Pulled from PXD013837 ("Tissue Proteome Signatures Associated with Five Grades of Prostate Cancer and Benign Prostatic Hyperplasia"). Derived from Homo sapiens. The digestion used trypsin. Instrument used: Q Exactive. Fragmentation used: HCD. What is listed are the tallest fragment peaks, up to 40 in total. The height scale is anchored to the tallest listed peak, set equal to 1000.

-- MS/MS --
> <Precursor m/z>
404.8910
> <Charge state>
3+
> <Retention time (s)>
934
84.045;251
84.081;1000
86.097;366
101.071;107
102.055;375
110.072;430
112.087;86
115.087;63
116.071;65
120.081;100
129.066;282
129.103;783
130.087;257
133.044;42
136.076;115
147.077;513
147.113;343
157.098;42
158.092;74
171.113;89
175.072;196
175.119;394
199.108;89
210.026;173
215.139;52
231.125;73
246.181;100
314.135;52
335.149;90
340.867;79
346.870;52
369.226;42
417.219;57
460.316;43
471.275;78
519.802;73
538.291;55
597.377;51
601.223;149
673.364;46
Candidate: SSPTDKHTLVK - confident
Precursor error: +0.1 ppm; Backbone bonds with an ion: 6 of 10; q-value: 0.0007; Stretches of unproven order: T4-K6, T8-L9
Peaks accounted for:
84.081  imm. K-17
129.103  y1-18
147.077  a2
110.072  imm. H
86.097  imm. L/I
147.113  y1
130.087  y1-17
175.072  b2
246.181  y2
471.275  y8^2
519.802  y9^2
314.135  int. PTD
346.870  y9^3
597.377  y5
460.316  y4